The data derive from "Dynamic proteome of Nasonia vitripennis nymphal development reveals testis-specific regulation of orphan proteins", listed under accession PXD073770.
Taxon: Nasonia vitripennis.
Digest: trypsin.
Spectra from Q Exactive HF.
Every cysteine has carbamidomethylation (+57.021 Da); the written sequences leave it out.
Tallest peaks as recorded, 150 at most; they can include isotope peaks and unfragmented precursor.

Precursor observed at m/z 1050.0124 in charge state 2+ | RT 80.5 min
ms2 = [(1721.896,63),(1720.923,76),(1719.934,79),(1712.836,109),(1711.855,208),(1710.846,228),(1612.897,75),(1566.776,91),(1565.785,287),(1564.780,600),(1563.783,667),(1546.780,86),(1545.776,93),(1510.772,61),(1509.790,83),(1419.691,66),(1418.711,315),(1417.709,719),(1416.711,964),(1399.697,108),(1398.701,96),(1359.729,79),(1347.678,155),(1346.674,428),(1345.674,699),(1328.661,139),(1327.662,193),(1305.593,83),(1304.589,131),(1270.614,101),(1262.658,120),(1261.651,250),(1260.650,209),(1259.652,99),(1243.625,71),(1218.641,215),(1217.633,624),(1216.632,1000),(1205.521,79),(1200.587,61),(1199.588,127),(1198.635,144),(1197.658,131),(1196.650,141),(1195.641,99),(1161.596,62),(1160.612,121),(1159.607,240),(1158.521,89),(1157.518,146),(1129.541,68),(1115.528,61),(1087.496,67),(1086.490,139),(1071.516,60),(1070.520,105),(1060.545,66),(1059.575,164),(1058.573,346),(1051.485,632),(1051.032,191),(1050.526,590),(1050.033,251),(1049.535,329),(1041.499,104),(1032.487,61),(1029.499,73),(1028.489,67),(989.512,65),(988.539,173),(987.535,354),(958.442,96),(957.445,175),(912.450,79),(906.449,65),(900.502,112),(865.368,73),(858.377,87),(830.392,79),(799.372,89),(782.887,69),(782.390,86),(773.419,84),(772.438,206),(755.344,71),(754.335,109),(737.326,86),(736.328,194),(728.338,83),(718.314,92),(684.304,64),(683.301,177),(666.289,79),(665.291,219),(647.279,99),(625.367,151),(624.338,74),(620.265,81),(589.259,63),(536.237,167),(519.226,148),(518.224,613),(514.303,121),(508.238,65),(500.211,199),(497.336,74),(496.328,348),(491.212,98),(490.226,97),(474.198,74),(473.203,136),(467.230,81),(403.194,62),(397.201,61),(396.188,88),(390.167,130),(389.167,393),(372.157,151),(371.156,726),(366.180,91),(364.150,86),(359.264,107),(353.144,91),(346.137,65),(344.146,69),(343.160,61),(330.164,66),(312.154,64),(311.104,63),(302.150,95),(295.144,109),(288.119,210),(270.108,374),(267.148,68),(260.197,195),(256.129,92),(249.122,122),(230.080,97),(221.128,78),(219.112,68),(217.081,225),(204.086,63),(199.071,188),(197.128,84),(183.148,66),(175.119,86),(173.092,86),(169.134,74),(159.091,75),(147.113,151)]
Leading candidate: DTATFFAEGTASQFEHVLK - 99%
Modifications: none; Monoisotopic mass: 2098.0007 Da; Mass error: +4.5 ppm; Intensity explained: 66%; Backbone bonds with an ion: 17 of 18; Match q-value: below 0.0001; From protein: Uncharacterized protein (A0A7M7Q0J5); Protein positions: 6-24; Protein's organism: Nasonia vitripennis; Measured neutral mass: 2098.010 Da
Marked peaks:
  147.113 y1
  260.197 y2
  359.264 y3
  496.328 y4
  625.367 y5
  772.438 y6
  900.502 y7
  987.535 y8
  1058.573 y9
  1159.607 y10
  1216.632 y11
  1345.674 y12
  1416.711 y13
  1563.783 y14
  782.390 y14++
  1710.846 y15
  906.449 y16++
  217.081 b2
  288.119 b3
  389.167 b4
  536.237 b5
  683.301 b6
  754.335 b7
  1198.635 y11-H2O
  1199.588 y11-NH3
  1327.662 y12-H2O
  1398.701 y13-H2O
  1399.697 y13-NH3
  1545.776 y14-H2O
  199.071 b2-H2O
  270.108 b3-H2O
  371.156 b4-H2O
  518.224 b5-H2O
  665.291 b6-H2O
  736.328 b7-H2O
  865.368 b8-H2O
  508.238 a5
  1041.499 p-NH3++
  173.092 internal-TA
  219.112 internal-FA
  221.128 internal-TF-CO
  249.122 internal-TF
  267.148 internal-FF-CO
  295.144 internal-FF
  366.180 internal-FFA
  396.188 internal-TFF
  467.230 internal-ATFF
  372.157 b4-H2O isotope
  390.167 b4 isotope
  497.336 y4 isotope
  519.226 b5-H2O isotope
  666.289 b6-H2O isotope
  684.304 b6 isotope
  737.326 b7-H2O isotope
  755.344 b7 isotope
  782.887 y14++ isotope
  988.539 y8 isotope
  1059.575 y9 isotope
  1160.612 y10 isotope
  1200.587 y11-NH3 isotope
  1217.633 y11 isotope
  1218.641 y11 2nd isotope
  1328.661 y12-H2O isotope
  1346.674 y12 isotope
  1347.678 y12 2nd isotope
  1417.709 y13 isotope
  1418.711 y13 2nd isotope
  1546.780 y14-H2O isotope
  1564.780 y14 isotope
  1565.785 y14 2nd isotope
  1566.776 y14 3rd isotope
  1711.855 y15 isotope